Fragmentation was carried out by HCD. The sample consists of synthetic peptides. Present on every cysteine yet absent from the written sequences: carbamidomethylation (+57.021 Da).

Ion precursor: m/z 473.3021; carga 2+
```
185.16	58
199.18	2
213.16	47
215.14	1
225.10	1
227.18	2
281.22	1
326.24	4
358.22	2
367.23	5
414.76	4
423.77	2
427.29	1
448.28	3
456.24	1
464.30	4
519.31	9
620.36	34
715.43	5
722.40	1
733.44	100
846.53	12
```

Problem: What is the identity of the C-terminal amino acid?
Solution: Lysine (K).

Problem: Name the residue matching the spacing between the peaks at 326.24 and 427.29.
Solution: The residue mass of threonine (T) is 101.05, which matches the gap of 101.05.

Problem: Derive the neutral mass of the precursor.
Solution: A neutral mass of 944.590 Da follows from (m/z − 1.00728) × 2.

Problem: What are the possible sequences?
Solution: VLLTASTLK (confident)

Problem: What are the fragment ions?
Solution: 185.16 = a2; 199.18 = int LL-28; 213.16 = b2; 215.14 = int LT; 227.18 = int LL; 326.24 = b3; 358.22 = y7-18(2+); 367.23 = y7(2+); 414.76 = y8-18(2+); 423.77 = y8(2+); 427.29 = b4; 448.28 = y4; 464.30 = precursor-18(2+); 519.31 = y5; 620.36 = y6; 715.43 = y7-18; 733.44 = y7; 846.53 = y8

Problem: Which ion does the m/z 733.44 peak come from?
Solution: You are looking at y7 at m/z 733.44, which corresponds to the last 7 residues (LTASTLK), charge 1+.